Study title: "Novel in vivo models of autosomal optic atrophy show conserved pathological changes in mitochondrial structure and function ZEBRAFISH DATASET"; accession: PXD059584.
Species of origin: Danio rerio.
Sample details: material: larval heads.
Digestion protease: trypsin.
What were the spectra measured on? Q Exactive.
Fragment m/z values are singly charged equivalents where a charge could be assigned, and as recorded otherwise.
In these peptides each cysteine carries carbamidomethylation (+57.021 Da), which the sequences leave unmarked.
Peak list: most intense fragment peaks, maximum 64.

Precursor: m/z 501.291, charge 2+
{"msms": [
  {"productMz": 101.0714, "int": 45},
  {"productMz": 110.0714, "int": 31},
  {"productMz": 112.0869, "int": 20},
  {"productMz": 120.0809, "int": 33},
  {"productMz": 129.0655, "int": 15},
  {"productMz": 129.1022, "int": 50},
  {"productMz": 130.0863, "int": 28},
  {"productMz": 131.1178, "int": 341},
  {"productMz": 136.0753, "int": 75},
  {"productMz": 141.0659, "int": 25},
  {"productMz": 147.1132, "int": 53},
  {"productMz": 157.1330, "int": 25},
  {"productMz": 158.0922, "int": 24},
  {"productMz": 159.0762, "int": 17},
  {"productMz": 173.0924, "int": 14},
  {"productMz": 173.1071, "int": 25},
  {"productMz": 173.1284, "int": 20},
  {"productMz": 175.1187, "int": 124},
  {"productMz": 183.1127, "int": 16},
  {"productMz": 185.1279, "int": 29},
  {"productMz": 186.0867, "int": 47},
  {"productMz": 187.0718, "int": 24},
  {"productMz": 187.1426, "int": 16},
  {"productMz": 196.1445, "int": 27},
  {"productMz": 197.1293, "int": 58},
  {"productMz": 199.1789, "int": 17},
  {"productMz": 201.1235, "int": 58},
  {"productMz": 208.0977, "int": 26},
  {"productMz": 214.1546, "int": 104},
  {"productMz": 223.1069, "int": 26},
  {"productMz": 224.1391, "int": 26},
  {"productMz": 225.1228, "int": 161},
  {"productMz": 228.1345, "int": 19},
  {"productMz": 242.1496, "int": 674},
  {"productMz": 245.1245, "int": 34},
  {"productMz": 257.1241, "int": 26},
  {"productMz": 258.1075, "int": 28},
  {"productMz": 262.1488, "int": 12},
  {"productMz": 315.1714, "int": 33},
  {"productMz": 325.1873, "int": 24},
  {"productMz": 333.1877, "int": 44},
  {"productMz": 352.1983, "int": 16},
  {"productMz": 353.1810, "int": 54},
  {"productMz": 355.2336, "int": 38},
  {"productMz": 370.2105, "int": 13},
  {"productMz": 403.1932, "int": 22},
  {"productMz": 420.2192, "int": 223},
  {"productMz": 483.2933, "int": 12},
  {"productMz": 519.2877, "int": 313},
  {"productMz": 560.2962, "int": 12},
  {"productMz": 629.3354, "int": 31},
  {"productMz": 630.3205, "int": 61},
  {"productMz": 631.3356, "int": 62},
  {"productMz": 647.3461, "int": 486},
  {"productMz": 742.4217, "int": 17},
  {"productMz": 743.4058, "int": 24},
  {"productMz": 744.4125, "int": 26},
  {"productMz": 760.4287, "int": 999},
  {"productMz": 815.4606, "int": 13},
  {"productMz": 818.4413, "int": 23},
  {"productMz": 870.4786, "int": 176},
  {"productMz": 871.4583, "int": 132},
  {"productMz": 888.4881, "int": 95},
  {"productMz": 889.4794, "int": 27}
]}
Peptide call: IQIQVSASR
Certainty: 99%
Modified residues: none
Chemical formula: C42H76N14O14
Calculated monoisotopic mass: 1000.5665 Da
Explained intensity: 74%
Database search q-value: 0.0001
Protein match: Vitellogenin 3, phosvitinless isoform X1 (vtg3, A0AC58GPD5)
Position in protein: 1026-1034
Annotation: 101.0714 is imm Q | 112.0869 is imm R-NH3 | 141.0659 is SA-H2O internal | 158.0922 is y1-NH3 | 159.0762 is SA internal | 175.1187 is y1 | 214.1546 is a2 | 224.1391 is b2-H2O | 225.1228 is b2-NH3 | 228.1345 is QV internal | 242.1496 is b2 | 245.1245 is y2-NH3 | 262.1488 is y2 | 333.1877 is y3 | 355.2336 is b3 | 370.2105 is QIQ internal | 403.1932 is y4-NH3 | 420.2192 is y4 | 483.2933 is b4 | 519.2877 is y5 | 629.3354 is y6-H2O | 630.3205 is y6-NH3 | 647.3461 is y6 | 742.4217 is y7-H2O | 743.4058 is y7-NH3 | 760.4287 is y7 | 870.4786 is y8-H2O | 871.4583 is y8-NH3 | 888.4881 is y8